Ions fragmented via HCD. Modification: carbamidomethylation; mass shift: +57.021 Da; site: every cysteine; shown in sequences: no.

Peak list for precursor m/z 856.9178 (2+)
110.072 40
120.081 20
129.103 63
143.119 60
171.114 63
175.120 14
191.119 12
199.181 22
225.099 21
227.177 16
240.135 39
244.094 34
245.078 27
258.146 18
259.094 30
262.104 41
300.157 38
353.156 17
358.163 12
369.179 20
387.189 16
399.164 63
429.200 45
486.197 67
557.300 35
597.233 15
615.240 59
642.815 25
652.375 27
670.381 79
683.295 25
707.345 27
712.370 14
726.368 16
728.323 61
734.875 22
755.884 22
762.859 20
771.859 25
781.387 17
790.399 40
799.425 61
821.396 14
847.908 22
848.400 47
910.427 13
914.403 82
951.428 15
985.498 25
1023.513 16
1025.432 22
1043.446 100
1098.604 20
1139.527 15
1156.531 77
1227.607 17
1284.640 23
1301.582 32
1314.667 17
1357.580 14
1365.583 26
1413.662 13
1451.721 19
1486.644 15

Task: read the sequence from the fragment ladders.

Converting the precursor at m/z 856.9178 (2+) to neutral mass gives 1711.821 Da.

y ladder as read from the C-terminus, with water plus a proton (19.018) as the base:
y2 262.104: +243.086 = a gap consistent with D + Q, or E + N, or G + W
y3 399.164: +137.060 = H
y4 486.197: +87.033 = S
y5 615.240: +129.043 = E
y6 728.323: +113.083 = L/I
y7 914.403: +186.080 = W
y8 1043.446: +129.043 = E
y9 1156.531: +113.085 = L/I
y10 1284.640: +128.109 = K
The gap from the last y ion to the whole peptide (MH+) is 428.19, which corresponds to a gap that this step does not resolve

Starting from a proton (1.007), the b series reads from the N-terminus:
b2 171.114: +170.107 = a gap consistent with A + V, or G + L/I
b3 300.157: +129.043 = E
b4 429.200: +129.043 = E
b5 557.300: +128.100 = K
b6 670.381: +113.081 = L/I
b7 799.425: +129.044 = E
b8 985.498: +186.073 = W
b? 1314.667: +329.169 = a gap that this step does not resolve
b? 1451.721: +137.054 = H
End of the b ladder to MH+ - H2O: 243.10 = a gap consistent with D + Q, or E + N, or G + W

Together the steps give [170.107 Da]EEKLEWLESH[243.086 Da], with each open stretch written as its mass. L = Leu or Ile.

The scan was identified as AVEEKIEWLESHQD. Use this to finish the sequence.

- AV: calculated 170.106, observed 170.107
- QD: calculated 243.086, observed 243.086
Peptide mass: 1711.805 Da (calculated).

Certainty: confident
Labelled peaks: 110.072 is imm. H, 143.119 is a2, 171.114 is b2, 225.099 is int(SH), 240.135 is int(EK-H2O), 244.094 is y2-H2O, 245.078 is y2-NH3, 258.146 is int(EK), 259.094 is int(EE), 262.104 is y2, 300.157 is b3, 353.156 is int(SHQ), 358.163 is int(VEE), 369.179 is int(EEK-H2O), 387.189 is int(EEK), 399.164 is y3, 429.200 is b4, 486.197 is y4, 557.300 is b5, 597.233 is y5-H2O, 615.240 is y5, 642.815 is y10^2, 652.375 is b6-H2O, 670.381 is b6, 707.345 is y11^2, 726.368 is b12^2, 728.323 is y6, 762.859 is y12-H2O^2, 771.859 is y12^2, 781.387 is b13-H2O^2, 790.399 is b13^2, 799.425 is b7, 821.396 is y13^2, 847.908 is precursor-H2O^2, 848.400 is precursor-NH3^2, 914.403 is y7, 985.498 is b8, 1025.432 is y8-H2O, 1043.446 is y8, 1156.531 is y9, 1284.640 is y10, 1314.667 is b11, 1413.662 is y11, 1451.721 is b12